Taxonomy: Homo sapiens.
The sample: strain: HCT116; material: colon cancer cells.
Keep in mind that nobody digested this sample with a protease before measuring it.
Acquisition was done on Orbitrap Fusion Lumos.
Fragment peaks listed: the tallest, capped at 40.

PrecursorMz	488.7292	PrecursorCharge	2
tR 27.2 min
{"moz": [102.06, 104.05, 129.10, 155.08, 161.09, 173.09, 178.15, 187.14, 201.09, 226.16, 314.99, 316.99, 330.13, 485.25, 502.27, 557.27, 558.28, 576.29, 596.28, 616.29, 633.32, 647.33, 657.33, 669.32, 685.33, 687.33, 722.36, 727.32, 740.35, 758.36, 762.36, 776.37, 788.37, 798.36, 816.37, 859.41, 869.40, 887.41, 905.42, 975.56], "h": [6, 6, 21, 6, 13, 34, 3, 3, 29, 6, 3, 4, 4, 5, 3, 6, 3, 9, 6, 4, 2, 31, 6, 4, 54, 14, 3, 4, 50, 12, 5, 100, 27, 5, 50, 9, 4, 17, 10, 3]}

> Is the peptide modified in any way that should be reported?
No, there is none to report.

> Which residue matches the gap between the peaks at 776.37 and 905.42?
The distance between the peaks is 129.05, which fits the residue mass of glutamate (E), 129.04.

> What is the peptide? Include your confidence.
AEEARQMAA (near certain)

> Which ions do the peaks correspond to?
776.37,y7
685.33,b6
816.37,b7
173.09,a2
647.33,y6
201.09,b2
788.37,a7
887.41,b8
161.09,y2
758.36,y7-H2O
905.42,y8
859.41,a8
576.29,y5
557.27,b5
657.33,a6
102.06,imm(E)
104.05,imm(M)
798.36,b7-H2O
485.25,internal EARQ
869.40,b8-H2O
330.13,b3